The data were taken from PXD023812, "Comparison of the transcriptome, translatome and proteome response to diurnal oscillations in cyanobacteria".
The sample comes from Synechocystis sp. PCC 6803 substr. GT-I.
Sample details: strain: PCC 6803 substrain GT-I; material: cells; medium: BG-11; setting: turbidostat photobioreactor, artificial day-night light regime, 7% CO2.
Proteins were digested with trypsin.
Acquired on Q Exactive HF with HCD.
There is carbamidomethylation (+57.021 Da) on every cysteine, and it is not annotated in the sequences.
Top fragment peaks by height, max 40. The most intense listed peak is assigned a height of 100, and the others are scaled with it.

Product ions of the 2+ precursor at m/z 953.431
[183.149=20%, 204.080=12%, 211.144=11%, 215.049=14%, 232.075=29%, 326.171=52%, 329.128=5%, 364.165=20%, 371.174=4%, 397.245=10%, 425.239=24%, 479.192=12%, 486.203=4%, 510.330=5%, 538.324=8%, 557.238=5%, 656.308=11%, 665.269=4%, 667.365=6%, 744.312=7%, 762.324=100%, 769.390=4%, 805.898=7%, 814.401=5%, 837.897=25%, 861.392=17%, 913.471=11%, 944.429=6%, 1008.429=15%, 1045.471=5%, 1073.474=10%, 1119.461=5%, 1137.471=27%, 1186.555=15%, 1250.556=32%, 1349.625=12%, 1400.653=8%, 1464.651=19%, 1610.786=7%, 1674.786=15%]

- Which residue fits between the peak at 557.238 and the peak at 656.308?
  Gap: 99.070 | Match: valine (V) | Residue mass: 99.068

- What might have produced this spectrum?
  ACPLDVLEM[+15.9949]VPWDGCK (prob. 0.99)

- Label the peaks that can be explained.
  - 364.165: y3+ +GCK
- 479.192: y4+ +D
- 665.269: y5+ +W
- 762.324: y6+ +P
- 861.392: y7+ +V
- 1008.429: y8+ +M[+15.9949]
- 1137.471: y9+ +E
- 1250.556: y10+ +L
- 1349.625: y11+ +V
- 1464.651: y12+ +D
- 1674.786: y14+ +PL
- 837.897: y14++
- 232.075: b2+ +AC
- 329.128: b3+ +P
- 557.238: b5+ +LD
- 656.308: b6+ +V
- 769.390: b7+ +L
- 1045.471: b9+ +EM[+15.9949]
- 744.312: y6-H2O+
- 1073.474: y9-CH4SO+
- 1119.461: y9-H2O+
- 1186.555: y10-CH4SO+
- 1400.653: y12-CH4SO+
- 1610.786: y14-CH4SO+
- 805.898: y14-CH4SO++
- 204.080: a2+
- 944.429: p-H2O++
- 183.149: PL-CO internal
- 211.144: PL internal
- 326.171: PLD internal
- 371.174: CPL internal
- 425.239: PLDV internal
- 486.203: CPLD internal
- 538.324: PLDVL internal
- 667.365: PLDVLE internal

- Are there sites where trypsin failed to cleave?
  No.

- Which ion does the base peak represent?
  The peak at m/z 762.324 is the ion y6+, which here means the last 6 residues (PWDGCK), charge 1+.

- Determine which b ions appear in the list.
  b2, b3, b5, b6, b7 and b9.

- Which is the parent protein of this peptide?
  Photosystem I iron-sulfur center (psaC, P32422), residues 20 to 35.